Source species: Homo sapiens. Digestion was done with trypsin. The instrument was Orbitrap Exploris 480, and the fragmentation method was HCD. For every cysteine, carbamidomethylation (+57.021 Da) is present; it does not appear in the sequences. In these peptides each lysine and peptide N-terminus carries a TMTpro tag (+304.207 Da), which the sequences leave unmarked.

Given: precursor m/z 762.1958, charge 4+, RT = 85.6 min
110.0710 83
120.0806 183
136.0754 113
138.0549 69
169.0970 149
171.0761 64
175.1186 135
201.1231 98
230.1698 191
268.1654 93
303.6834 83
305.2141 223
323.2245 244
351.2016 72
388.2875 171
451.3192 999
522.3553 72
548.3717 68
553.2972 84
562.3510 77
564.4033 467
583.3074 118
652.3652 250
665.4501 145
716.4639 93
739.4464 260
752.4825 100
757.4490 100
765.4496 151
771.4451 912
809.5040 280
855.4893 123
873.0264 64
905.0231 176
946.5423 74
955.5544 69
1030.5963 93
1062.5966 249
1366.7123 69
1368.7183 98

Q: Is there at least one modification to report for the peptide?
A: Yes - oxidation on M1.

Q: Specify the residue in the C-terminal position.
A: K = lysine.

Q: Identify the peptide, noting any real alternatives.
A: M[Oxidation]TVINTEKPAVTVDIGSTIK
Certainty: 99%

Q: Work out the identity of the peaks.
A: internal PA = 169.0970, internal TV = 201.1231, internal PAV = 268.1654, cleaved tag = 305.2141, y1 = 451.3192, b2 = 553.2972, internal EK = 562.3510, y2 = 564.4033, internal PAVTVD = 583.3074, b3 = 652.3652, y3 = 665.4501, y4 = 752.4825, b4 = 765.4496, b8^2+ = 771.4451, y5 = 809.5040, b10^2+ = 855.4893, b11^2+ = 905.0231, b12-H2O^2+ = 946.5423, b12^2+ = 955.5544, b14^2+ = 1062.5966

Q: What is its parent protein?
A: ADAMTS-like protein 1 (ADAMTSL1, Q8N6G6), residues 1278 to 1297.

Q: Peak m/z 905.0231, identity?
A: The ion at m/z 905.0231 is b11^2+, corresponding to the first 11 residues (MTVINTEKPAV), charge 2+.

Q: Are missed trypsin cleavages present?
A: Missed sites: 0.

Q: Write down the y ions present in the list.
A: y1, y2, y3, y4 and y5.